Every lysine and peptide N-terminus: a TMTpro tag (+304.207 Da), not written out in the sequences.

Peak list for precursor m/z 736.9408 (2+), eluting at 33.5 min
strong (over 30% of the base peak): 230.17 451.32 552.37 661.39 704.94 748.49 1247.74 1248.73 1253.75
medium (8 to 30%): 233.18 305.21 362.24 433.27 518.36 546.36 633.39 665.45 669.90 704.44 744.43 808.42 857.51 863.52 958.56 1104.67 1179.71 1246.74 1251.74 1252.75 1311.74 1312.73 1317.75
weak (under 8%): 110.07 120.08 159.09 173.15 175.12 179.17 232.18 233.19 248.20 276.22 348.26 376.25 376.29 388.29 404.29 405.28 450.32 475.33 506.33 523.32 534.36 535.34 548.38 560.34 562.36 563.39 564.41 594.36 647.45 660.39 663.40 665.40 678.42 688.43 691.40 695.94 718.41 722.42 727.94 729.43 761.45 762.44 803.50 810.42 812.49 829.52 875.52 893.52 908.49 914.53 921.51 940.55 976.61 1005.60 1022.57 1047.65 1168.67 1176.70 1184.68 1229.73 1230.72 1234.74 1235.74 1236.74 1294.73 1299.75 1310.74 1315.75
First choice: GALDM[Oxidation]LTK
Estimated probability: 0.99
PTMs: oxidation on M5 | Chemical formula: C52[13C]14H115N11[15N]4O19S | Calculated monoisotopic mass: 1471.8565 Da | Backbone bonds with an ion: 7 of 7 | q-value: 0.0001 | Order taken from the database: none
Matched peaks: 305.21: cleaved tag, 362.24: b1, 405.28: a2, 433.27: b2, 451.32: y1, 518.36: a3, 534.36: y2-H2O, 535.34: y2-NH3, 546.36: b3, 552.37: y2, 633.39: a4, 647.45: y3-H2O, 661.39: b4, 665.45: y3, 704.94: prec-CH4SO²⁺, 744.43: b5-CH4SO, 748.49: y4-CH4SO, 808.42: b5, 812.49: y4, 857.51: b6-CH4SO, 863.52: y5-CH4SO, 893.52: a6, 921.51: b6, 958.56: b7-CH4SO, 1047.65: y7-CH4SO

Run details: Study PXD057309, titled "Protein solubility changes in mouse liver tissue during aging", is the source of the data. The sample analysed here came from Mus musculus. The study examines how protein solubility changes in mouse liver with age, profiling soluble and insoluble (insolubilome) protein fractions. Liver tissue fractions from mice of different ages were TMT 18-plex labelled, pooled and fractionated, so each run holds all conditions. Peptides were generated by digestion with trypsin. Setup: Orbitrap Exploris 480, HCD.